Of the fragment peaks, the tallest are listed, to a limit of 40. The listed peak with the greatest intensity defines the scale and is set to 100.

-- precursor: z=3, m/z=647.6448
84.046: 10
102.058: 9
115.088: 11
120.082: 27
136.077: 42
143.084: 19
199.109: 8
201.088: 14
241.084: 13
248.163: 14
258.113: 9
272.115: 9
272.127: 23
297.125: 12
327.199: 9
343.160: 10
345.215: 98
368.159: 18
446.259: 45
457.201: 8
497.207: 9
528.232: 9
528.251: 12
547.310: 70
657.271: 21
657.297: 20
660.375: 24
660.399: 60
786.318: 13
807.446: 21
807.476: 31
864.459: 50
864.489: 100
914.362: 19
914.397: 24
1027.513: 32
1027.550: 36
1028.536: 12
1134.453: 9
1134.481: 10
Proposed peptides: {"AAEAGGAEEQYGFLTTPTK": "high"}
Mods: none
Elemental formula: C85H129N21O31
Share of listed intensity explained: 73%
Taxon: Homo sapiens
Order not fixed by the main ion series: T18-K19
Ions assigned:
immonium E-H2O 84.046
a2 115.088
immonium F 120.082
immonium Y 136.077
b2 143.084
internal-TP 199.109
internal-AE 201.088
y2 248.163
internal-EQ 258.113
b3 272.127
y3-H2O 327.199
b4 343.160
y3 345.215
y4 446.259
b6 457.201
b7 528.232
y5 547.310
b8 657.297
y6 660.399
b9 786.318
y7 807.476
y8 864.489
b10 914.397
y9 1027.550
b12 1134.481

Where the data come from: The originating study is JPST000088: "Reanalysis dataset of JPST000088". organism=Homo sapiens. The proteins had been digested by trypsin. MS instrument: TripleTOF 5600.